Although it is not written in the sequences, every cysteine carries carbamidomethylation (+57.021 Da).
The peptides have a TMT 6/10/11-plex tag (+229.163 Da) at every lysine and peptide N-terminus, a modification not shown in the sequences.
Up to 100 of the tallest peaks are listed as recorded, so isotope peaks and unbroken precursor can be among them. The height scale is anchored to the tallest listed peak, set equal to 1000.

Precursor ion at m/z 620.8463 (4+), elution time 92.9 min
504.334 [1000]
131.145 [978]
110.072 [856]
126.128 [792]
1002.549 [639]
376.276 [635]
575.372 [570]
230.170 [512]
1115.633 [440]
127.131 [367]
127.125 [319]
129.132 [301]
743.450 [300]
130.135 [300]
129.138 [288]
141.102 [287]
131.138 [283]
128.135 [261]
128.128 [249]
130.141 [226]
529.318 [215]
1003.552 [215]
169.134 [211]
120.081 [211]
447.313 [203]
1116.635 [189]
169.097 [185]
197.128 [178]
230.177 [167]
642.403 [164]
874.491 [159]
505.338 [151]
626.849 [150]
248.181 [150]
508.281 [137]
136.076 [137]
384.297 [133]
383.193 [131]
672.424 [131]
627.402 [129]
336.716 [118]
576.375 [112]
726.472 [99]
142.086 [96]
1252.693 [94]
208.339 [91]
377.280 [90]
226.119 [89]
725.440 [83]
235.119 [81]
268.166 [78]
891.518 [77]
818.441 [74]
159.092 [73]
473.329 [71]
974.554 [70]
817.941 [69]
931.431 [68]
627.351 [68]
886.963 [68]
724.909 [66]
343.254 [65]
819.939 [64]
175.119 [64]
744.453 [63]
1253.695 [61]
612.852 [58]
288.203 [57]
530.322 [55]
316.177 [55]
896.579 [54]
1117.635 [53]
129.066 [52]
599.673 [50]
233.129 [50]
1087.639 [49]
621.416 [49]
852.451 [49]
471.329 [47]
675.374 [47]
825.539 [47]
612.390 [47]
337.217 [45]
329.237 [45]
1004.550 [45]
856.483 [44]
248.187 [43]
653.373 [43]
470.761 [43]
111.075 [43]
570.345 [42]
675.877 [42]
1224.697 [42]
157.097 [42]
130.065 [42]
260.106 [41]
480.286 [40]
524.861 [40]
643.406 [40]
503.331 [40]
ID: LGELTMQLHPVADSSPAGAK - near certain
Modified residues: only the fixed ones | Elemental formula: C103[13C]8H184N26[15N]2O33S | Calculated monoisotopic mass: 2479.3510 Da | Mass error: +2.0 ppm | Matched intensity: 83% | Backbone bonds with an ion: 16 of 19 | Source protein: BPTF-associated chromatin complex component 1 (BACC1, Q8IXM2) | Residues: 22-41 | Observed mass: 2479.356 Da | Order not fixed by the main ion series: G2-E3, A12-D13
Annotation: immonium H 110.072; immonium H+i 111.075; reporter ion 126.128; reporter ion 127.125; reporter ion 127.131; reporter ion 128.128; reporter ion 128.135; internal AG 129.066; reporter ion 129.132; reporter ion 129.138; reporter ion 130.135; reporter ion 130.141; reporter ion 131.138; reporter ion 131.145; internal PA-CO 141.102; internal PA 169.097; internal PV-CO 169.134; internal PV 197.128; internal PAG 226.119; tag ion 230.170; internal HP 235.119; internal MQ 260.106; internal PVA 268.166; y5²⁺ 336.716; y5²⁺+i 337.217; b1 343.254; y1 376.276; y1+i 377.280; internal PVAD 383.193; y2 447.313; y3 504.334; y3+i 505.338; b3 529.318; b3+i 530.322; y4 575.372; y4+i 576.375; b9²⁺ 626.849; b9²⁺+i 627.351; b4 642.403; b4+i 643.406; y5 672.424; b10²⁺ 675.374; b10²⁺+i 675.877; b11²⁺ 724.909; b5-H2O 725.440; b5 743.450; b5+i 744.453; b13²⁺ 817.941; b13²⁺+i 818.441; b14-H2O²⁺ 852.451; b6-H2O 856.483; b6 874.491; a7 974.554; b7 1002.549; b7+i 1003.552; b7+2i 1004.550; a8 1087.639; b8 1115.633; b8+i 1116.635; b8+2i 1117.635; a9 1224.697; b9 1252.693; b9+i 1253.695

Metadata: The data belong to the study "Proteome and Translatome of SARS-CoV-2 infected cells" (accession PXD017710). organism=Homo sapiens. Sample details: run type: fraction series; material: cells; fraction: 5. Proteolysis was carried out with trypsin. MS instrument: Q Exactive HF | fragmentation: HCD.